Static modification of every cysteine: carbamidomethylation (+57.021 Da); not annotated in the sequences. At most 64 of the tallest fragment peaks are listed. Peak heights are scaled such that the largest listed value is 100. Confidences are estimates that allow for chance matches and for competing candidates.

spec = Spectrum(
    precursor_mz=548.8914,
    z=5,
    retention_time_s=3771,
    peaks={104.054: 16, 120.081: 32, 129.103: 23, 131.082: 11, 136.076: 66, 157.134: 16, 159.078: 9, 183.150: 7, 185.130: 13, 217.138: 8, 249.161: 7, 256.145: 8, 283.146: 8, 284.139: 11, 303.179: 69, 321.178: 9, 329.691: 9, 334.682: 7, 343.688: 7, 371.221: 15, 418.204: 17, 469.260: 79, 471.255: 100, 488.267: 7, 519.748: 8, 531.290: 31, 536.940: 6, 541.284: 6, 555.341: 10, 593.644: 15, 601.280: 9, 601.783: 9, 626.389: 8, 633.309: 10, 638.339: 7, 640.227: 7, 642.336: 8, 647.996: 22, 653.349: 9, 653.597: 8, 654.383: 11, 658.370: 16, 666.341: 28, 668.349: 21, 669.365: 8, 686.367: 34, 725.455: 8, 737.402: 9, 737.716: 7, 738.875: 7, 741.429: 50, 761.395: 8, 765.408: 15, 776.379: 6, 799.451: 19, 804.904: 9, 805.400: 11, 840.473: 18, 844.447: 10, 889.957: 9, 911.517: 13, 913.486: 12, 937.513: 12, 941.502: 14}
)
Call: MLRSPTLYGISHDDLKGDPLLDQR [90%]
Mods: none
Calculated monoisotopic mass: 2739.4014 Da
Mass error: +7.0 ppm
Matched intensity: 44%
Cleavages seen: 11 of 23
Organism: Homo sapiens
Precursor neutral mass: 2739.421 Da
Residues the ladder does not order: M1-S4, P5-T6, G9-I10, H12-K16, G17-D18, P19-L20, Q23-R24
Peak annotations: 303.18 is y2 | 136.08 is imm. Y | 741.43 is y6 | 686.37 is b6 | 531.29 is y4 | 648.00 is y17^3+ | 668.35 is b6-H2O | 799.45 is b7 | 418.20 is y3 | 104.05 is imm. M | 658.37 is a6 | 371.22 is y6^2+ | 593.64 is y16^3+ | 913.49 is y8 | 805.40 is y14^2+ 13C | 804.90 is y14^2+ | 889.96 is y16^2+ | 217.14 is a2 | 761.40 is y13^2+ | 343.69 is b6^2+ | 334.68 is b6-H2O^2+ | 488.27 is b4 | 536.94 is y14^3+

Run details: Species sampled: Homo sapiens. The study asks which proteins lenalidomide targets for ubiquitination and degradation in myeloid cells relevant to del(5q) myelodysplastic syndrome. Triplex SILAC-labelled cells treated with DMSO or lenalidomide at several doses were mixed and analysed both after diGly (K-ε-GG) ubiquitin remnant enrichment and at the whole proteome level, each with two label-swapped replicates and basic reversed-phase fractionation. Peptides were produced with trypsin as the protease. Precursor fragmentation: HCD.